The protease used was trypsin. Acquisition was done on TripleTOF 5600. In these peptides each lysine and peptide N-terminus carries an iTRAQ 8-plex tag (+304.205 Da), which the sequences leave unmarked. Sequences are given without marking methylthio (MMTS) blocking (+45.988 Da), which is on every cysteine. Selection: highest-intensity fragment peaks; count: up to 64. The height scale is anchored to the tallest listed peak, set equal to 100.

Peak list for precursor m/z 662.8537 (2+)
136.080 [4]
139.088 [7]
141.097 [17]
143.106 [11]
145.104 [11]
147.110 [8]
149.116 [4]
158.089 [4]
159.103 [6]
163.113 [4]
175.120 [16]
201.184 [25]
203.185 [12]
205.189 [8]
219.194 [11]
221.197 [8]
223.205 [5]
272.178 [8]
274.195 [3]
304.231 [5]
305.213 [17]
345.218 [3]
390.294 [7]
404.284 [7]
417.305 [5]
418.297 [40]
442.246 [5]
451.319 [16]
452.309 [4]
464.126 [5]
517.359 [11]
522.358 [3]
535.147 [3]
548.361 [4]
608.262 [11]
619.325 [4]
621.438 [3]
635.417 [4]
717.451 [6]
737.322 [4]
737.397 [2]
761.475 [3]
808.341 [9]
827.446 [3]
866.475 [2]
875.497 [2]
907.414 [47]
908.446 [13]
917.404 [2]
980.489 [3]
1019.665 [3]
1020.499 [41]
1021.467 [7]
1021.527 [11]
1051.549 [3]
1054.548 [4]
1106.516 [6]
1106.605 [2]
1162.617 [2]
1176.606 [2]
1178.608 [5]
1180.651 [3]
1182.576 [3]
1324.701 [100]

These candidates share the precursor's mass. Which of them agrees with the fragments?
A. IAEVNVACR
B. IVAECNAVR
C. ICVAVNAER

Candidate B: IVAECNAVR.

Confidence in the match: fairly high, 95%
Interpreted peaks:
175.12 y1
345.22 y3
608.26 y5
808.34 y7
907.41 y8
418.30 b1
517.36 b2
717.45 b4
980.49 b6
158.09 y1-NH3
442.25 y4-NH3
390.29 a1
1324.70 precursor
464.13 internal-AECN
305.21 tag ion